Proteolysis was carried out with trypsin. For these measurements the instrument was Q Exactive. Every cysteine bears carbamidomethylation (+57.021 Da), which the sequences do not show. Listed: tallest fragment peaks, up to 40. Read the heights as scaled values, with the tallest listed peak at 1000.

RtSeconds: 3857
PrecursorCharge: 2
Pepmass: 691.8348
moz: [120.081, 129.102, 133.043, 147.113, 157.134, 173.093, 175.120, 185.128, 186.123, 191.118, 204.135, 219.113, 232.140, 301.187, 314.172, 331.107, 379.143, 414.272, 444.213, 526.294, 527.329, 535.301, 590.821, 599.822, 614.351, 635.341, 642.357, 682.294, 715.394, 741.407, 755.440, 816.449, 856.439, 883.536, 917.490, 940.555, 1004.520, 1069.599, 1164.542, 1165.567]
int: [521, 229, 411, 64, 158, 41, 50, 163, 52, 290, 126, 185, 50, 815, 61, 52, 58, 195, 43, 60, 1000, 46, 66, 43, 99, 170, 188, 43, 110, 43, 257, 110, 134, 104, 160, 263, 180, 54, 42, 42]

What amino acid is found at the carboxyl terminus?
Residue: lysine (K).

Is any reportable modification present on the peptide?
The answer is no.

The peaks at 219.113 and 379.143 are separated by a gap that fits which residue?
That is a gap of 160.030, so it matches cysteine (C) with carbamidomethylation (residue mass 160.031).

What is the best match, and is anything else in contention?
FACSTTTAELPGK, very strong

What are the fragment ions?
y3 301.187
immonium F 120.081
immonium C(cam) 133.043
a2 191.118
y1-H2O 129.102
y4 414.272
b2 219.113
y10 1004.520
y9 917.490
y2 204.135
y8 816.449
y7 715.394
y6 614.351
y1 147.113
y5-NH3 526.294
b3 379.143
y2-H2O 186.123
y11 1164.542
int(TA) 173.093
Likely co-fragmented peptide: LAEEGKLDPVVGR, charge 2, m/z 691.89; its peaks: y1 175.120, b2 185.128, y2 232.140, b3 314.172, y5 527.329, y6 642.357, y7 755.440, b8 856.439, y8 883.536, y9 940.555, y10 1069.599